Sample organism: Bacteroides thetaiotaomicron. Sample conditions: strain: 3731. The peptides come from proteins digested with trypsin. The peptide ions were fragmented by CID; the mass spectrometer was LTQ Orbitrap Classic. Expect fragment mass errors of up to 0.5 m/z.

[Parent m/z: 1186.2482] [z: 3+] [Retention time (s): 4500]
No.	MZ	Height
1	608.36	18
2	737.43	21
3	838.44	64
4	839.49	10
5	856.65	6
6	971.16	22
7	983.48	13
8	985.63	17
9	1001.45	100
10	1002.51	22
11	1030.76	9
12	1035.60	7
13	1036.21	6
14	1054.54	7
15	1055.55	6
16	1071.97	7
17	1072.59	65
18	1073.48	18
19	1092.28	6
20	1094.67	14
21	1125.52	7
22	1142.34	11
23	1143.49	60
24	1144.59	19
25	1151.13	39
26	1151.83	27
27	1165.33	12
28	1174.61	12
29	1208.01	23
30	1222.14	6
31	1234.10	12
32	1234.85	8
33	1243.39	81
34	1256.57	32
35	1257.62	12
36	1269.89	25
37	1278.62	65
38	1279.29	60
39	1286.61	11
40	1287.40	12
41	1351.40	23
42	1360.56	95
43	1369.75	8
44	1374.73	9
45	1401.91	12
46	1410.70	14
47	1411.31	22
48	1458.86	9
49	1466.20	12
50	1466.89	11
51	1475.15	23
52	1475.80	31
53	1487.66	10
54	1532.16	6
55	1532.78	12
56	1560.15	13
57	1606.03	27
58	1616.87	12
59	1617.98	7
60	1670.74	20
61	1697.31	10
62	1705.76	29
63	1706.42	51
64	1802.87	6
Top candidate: ILVISDSKEPEYLEGEGAEQILAAYTENM[Oxidation]EAK
Probability: 0.99
Formula: C155H246N36O57S
Calculated monoisotopic mass: 3555.7178 Da
Matched intensity: 78%
Bonds covered: 21 of 31
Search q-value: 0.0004
Order not fixed by the main ion series: I1-I4, S5-D6, S7-K8, P10-Y12, G15-E16, G17-E19
Matched peaks:
608.36,y5+
737.43,y6+
838.44,y7+
1001.45,y8+
1072.59,y9+
1143.49,y10+
1256.57,y11+
1369.75,y12+
971.16,y18++
1035.60,y19++
1092.28,y20++
1286.61,y23++
1458.86,y26++
1560.15,y28++
856.65,b8+
985.63,b9+
1374.73,b12+
1487.66,b13+
1616.87,b14+
1802.87,b16+
1030.76,b19++
1094.67,b20++
1151.13,b21++
1208.01,b22++
1243.39,b23++
1278.62,b24++
1360.56,b25++
1410.70,b26++
1475.15,b27++
1532.16,b28++
1606.03,b29++
1670.74,b30++
1705.76,b31++
983.48,y8-H2O+
1054.54,y9-H2O+
1125.52,y10-H2O+
1142.34,b21-H2O++
1269.89,b24-H2O++
1401.91,b26-H2O++
1351.40,y24++ or b25-H2O++
839.49,y7+ iso1
1002.51,y8+ iso1
1073.48,y9+ iso1
1144.59,y10+ iso1
1257.62,y11+ iso1
1617.98,b14+ iso1